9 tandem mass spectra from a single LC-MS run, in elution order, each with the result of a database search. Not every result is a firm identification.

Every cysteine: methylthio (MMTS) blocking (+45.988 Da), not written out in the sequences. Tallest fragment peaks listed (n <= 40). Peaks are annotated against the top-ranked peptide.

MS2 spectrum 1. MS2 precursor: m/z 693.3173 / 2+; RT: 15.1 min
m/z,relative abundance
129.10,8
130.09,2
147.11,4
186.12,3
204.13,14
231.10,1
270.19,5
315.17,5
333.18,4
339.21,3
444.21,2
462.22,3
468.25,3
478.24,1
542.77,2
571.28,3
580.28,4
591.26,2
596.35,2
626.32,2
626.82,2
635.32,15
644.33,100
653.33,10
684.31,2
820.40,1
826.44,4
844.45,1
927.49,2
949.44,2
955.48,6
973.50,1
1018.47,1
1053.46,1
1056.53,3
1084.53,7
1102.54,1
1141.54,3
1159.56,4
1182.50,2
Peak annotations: no ion series assigned
Sequences that fit: not identified

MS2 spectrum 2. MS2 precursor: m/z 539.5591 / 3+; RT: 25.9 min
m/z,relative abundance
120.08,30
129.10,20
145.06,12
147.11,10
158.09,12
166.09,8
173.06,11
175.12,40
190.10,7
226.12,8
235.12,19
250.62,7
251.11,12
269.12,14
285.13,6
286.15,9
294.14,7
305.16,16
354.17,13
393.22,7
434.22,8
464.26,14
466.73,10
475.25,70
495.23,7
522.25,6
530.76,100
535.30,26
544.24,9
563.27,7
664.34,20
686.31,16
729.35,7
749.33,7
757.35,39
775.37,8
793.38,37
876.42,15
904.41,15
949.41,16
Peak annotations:
147.11  y1+ +K
434.22  y4+ +SAE
563.27  y5+ +E
749.33  y7+ +GE
949.41  y9+ +AE
173.06  b2+ +DG
129.10  y1-H2O+
145.06  a2+
Sequences that fit:
1. DGSN[+0.9840]GHVAEGEESAEK | 80%

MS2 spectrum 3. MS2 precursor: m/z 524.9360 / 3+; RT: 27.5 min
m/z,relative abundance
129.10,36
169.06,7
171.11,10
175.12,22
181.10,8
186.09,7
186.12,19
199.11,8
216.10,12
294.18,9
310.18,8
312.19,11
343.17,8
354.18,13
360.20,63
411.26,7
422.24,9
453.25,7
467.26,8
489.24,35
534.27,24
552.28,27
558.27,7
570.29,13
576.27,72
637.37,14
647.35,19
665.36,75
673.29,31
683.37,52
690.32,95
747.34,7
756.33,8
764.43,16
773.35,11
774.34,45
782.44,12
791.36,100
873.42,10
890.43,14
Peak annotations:
175.12  y1+ +R
360.20  y3+ +GQ
489.24  y4+ +E
576.27  y5+ +S
690.32  y6+ +N
791.36  y7+ +T
890.43  y8+ +V
665.36  y12++
570.29  b6+
683.37  b7+ +I
782.44  b8+ +V
343.17  y3-NH3+
558.27  y5-H2O+
673.29  y6-NH3+
773.35  y7-H2O+
774.34  y7-NH3+
169.06  b2-H2O+
354.18  b4-H2O+
552.28  b6-H2O+
764.43  b8-H2O+
534.27  b11-NH3++
216.10  a3+
171.11  PT-CO internal
181.10  PT-H2O internal
186.09  GQ internal
186.12  GK internal
199.11  PT internal
294.18  PTI-H2O internal
312.19  PTI internal
411.26  PTIV internal
Sequences that fit:
1. EGGKPTIVTNSEGQR | 99%
Formula: C64H109N21O25 | Backbone bonds with an ion: 9 of 14 | Termini: one end was not made by the enzyme

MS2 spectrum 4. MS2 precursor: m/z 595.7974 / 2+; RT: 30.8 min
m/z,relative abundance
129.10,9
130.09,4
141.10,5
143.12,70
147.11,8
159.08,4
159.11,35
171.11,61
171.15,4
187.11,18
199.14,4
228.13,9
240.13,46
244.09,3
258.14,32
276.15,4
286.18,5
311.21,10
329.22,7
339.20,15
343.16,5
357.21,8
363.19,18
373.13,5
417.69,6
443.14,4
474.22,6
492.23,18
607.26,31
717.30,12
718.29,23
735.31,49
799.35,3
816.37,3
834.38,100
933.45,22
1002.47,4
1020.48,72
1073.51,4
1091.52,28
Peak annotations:
147.11  y1+ +K
276.15  y2+ +E
363.19  y3+ +S
492.23  y4+ +E
607.26  y5+ +D
735.31  y6+ +Q
834.38  y7+ +V
417.69  y7++
933.45  y8+ +V
1020.48  y9+ +S
1091.52  y10+ +A
171.11  b2+ +VA
258.14  b3+ +S
357.21  b4+ +V
129.10  y1-H2O+
130.09  y1-NH3+
474.22  y4-H2O+
717.30  y6-H2O+
718.29  y6-NH3+
816.37  y7-H2O+
1002.47  y9-H2O+
1073.51  y10-H2O+
240.13  b3-H2O+
339.20  b4-H2O+
143.12  a2+
329.22  a4+
159.08  AS internal
159.11  SV-CO internal
171.15  VV-CO internal
187.11  SV internal
199.14  VV internal
228.13  VQ internal
244.09  QD internal
286.18  SVV internal
343.16  VQD internal
373.13  QDE internal
Sequences that fit:
1. VASVVQDESEK | 99%
Formula: C49H83N13O21 | Backbone bonds with an ion: 10 of 10 | Termini: one end was not made by the enzyme

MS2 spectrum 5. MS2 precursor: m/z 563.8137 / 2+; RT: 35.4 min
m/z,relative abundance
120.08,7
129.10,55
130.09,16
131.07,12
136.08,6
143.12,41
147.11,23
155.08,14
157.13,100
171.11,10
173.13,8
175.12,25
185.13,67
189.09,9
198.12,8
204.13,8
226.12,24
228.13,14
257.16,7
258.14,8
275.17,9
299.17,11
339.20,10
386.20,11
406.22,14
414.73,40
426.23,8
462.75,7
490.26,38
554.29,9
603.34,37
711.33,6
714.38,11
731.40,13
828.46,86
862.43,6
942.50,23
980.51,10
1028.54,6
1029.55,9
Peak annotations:
147.11  y1+ +K
275.17  y2+ +Q
490.26  y4+ +SQ
603.34  y5+ +L
731.40  y6+ +Q
828.46  y7+ +P
414.73  y7++
942.50  y8+ +N
185.13  b2+ +AL
299.17  b3+ +N
980.51  b9+
129.10  y1-H2O+
130.09  y1-NH3+
257.16  y2-H2O+
258.14  y2-NH3+
386.20  y3-NH3+
714.38  y6-NH3+
406.22  y7-NH3++
462.75  y8-H2O++
157.13  a2+
198.12  PQ-CO internal
226.12  PQ internal
228.13  LN internal
339.20  PQL internal
426.23  PQLS internal
554.29  PQLSQ internal
Sequences that fit:
1. ALNPQLSQQK | 99%
Formula: C48H83N15O16 | Backbone bonds with an ion: 7 of 9 | Termini: one end was not made by the enzyme

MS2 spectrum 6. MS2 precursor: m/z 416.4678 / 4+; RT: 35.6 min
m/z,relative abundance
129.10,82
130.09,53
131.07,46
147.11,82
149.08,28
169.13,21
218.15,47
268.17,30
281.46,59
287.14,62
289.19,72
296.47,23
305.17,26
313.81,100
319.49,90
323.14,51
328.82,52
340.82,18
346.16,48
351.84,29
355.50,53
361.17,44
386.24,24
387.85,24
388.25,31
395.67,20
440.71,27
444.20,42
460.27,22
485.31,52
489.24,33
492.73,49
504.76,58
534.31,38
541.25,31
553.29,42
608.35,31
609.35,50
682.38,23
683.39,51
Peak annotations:
147.11  y1+ +K
218.15  y2+ +A
289.19  y3+ +A
388.25  y4+ +V
485.31  y5+ +P
534.31  y11++
395.67  b7++
444.20  b8++ +P
492.73  b9++ +P
541.25  b10++ +P
129.10  y1-H2O+
130.09  y1-NH3+
268.17  PVA internal
Sequences that fit:
1. KQEATPPPPPPPVAAK with a calcium ion in place of two protons (+37.947 Da); the site is not settled | 90%

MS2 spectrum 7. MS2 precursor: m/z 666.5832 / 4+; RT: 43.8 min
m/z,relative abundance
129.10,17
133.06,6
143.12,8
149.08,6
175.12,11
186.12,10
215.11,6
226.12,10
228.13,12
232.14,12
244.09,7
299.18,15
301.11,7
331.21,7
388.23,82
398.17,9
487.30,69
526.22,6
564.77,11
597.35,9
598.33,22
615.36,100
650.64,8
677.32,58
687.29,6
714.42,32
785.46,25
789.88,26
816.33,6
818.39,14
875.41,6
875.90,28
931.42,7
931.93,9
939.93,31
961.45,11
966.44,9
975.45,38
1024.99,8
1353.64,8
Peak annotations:
175.12  y1+ +R
232.14  y2+ +G
331.21  y3+ +V
388.23  y4+ +G
487.30  y5+ +V
615.36  y6+ +Q
714.42  y7+ +V
785.46  y8+ +A
186.12  b2+ +GK
687.29  b6+
816.33  b7+ +E
564.77  b10++ +GVR
1353.64  b12+ +PQ
677.32  b12++
789.88  b14++ +PQ
818.39  b15++ +G
875.90  b16++ +N[+0.9840]
939.93  b17++ +Q
975.45  b18++ +A
650.64  b18+++
1024.99  b19++ +V
215.11  y2-NH3+
598.33  y6-NH3+
931.42  b17-NH3++
966.44  b18-H2O++
226.12  PQ internal
228.13  VQ internal
244.09  N[+0.9840]Q internal
301.11  QGN[+0.9840] internal
398.17  PQGN[+0.9840] internal
526.22  PQGN[+0.9840]Q internal
931.93  b17-NH3++ M+1
Sequences that fit:
1. GKDEQEEGVRPQPQGN[+0.9840]QAVQVGVGR | 90%
2. GKDEQEEGVRPQPQGNQ[+0.9840]AVQVGVGR | 10%
Formula: C109H179N37O41 | Backbone bonds with an ion: 16 of 24

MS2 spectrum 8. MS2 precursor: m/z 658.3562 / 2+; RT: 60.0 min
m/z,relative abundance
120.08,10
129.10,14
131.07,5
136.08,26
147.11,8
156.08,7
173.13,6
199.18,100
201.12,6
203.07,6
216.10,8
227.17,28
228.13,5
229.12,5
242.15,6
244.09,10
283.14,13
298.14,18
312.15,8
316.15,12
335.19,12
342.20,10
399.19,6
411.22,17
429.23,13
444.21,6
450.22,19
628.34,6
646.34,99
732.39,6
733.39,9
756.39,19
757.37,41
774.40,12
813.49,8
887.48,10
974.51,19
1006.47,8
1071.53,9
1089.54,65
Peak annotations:
147.11  y1+ +K
335.19  y3+ +ST
450.22  y4+ +D
646.34  y6+ +PV
774.40  y7+ +Q
887.48  y8+ +I
974.51  y9+ +S
1089.54  y10+ +D
227.17  b2+ +LI
342.20  b3+ +D
429.23  b4+ +S
129.10  y1-H2O+
756.39  y7-H2O+
757.37  y7-NH3+
1071.53  y10-H2O+
411.22  b4-H2O+
199.18  a2+
173.13  SI-CO internal
201.12  SI internal
203.07  DS internal
229.12  ID internal
242.15  IQ internal
298.14  IDS-H2O internal
312.15  PVD internal
316.15  IDS internal
399.19  PVDS internal
444.21  DSIQ internal
Sequences that fit:
1. LIDSIQPVDSTK | 99%
Formula: C57H98N14O21 | Backbone bonds with an ion: 8 of 11 | Termini: one end was not made by the enzyme

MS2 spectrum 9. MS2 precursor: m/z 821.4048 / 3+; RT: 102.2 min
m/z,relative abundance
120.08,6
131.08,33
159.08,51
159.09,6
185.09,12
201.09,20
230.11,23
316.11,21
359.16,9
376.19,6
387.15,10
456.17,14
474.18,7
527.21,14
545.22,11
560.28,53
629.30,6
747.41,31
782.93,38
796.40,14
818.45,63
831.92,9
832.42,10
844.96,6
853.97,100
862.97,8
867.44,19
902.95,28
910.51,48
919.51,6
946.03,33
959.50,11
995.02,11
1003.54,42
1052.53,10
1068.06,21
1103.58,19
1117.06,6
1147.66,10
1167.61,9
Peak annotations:
376.19  y4+
560.28  y6+ +PS
796.40  y15++
831.92  y16++ +A
867.44  y17++ +A
902.95  y18++ +A
959.50  y19++ +L
995.02  y20++ +A
1052.53  y21++ +D
1117.06  y22++ +E
159.08  b2+ +SA
230.11  b3+ +A
359.16  b4+ +E
474.18  b5+ +D
545.22  b6+ +A
629.30  y7-H3PO4+
1167.61  y12-H3PO4+
747.41  y15-H3PO4++
782.93  y16-H3PO4++
818.45  y17-H3PO4++
853.97  y18-H3PO4++
910.51  y19-H3PO4++
946.03  y20-H3PO4++
1003.54  y21-H3PO4++
1068.06  y22-H3PO4++
1103.58  y23-H3PO4++
456.17  b5-H2O+
527.21  b6-H2O+
131.08  a2+
185.09  PS internal
201.09  AE internal
316.11  AED internal
387.15  AAED internal
832.42  y16++ M+1
Sequences that fit:
1. SAAEDALAAAGIRPSQILS[+79.9663]PSGSGR | 98%
Formula: C99H169N32O39P | Backbone bonds with an ion: 11 of 24

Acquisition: Species sampled: Marchantia polymorpha. Proteolysis: trypsin. MS2 spectra: HCD, acquired on Orbitrap Exploris 480.